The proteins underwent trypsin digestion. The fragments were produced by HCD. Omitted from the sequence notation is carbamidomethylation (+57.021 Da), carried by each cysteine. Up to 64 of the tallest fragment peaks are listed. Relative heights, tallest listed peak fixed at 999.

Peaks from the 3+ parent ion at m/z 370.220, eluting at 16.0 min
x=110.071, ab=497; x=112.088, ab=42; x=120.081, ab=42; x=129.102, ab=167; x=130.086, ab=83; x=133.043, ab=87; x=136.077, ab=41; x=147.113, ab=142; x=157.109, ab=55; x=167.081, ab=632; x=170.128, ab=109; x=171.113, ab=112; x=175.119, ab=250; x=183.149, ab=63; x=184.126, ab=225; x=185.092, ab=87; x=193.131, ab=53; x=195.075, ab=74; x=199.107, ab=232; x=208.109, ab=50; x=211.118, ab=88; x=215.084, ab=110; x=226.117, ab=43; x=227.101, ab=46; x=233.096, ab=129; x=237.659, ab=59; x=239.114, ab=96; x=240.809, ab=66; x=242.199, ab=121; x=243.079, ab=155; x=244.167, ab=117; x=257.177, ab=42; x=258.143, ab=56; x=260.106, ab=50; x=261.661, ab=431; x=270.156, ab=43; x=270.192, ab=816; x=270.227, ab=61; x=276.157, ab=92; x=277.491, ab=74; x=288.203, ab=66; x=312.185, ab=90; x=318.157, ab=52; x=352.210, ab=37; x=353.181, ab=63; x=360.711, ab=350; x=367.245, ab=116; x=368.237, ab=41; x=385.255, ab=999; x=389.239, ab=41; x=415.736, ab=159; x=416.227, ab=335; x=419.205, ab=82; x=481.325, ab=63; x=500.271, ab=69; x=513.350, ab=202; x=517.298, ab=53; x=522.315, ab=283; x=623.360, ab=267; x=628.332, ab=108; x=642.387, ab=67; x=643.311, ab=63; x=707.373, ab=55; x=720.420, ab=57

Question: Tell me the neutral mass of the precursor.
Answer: Using (m/z − 1.00728) × 3, the mass is 1107.638 Da.

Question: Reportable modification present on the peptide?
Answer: No, none to report.

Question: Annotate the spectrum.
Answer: 112.088 (imm. R-NH3), 129.102 (y1-H2O+), 130.086 (y1-NH3+), 147.113 (y1+), 175.119 (b3-H2O++), 184.126 (b3++), 242.199 (a2+), 258.143 (y2-H2O+), 270.192 (b2+), 276.157 (y2+), 360.711 (b6++), 367.245 (b3+), 389.239 (y3+), 500.271 (y4-NH3+), 517.298 (y4+), 628.332 (y5-NH3+), 720.420 (b6+)

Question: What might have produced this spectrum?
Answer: RLPPQQIEK
Match confidence: very strong, 99%
Other possibilities: none in contention

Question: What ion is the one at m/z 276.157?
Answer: The peak at m/z 276.157 is assigned to y2+, which represents the last 2 residues (EK), charge 1+.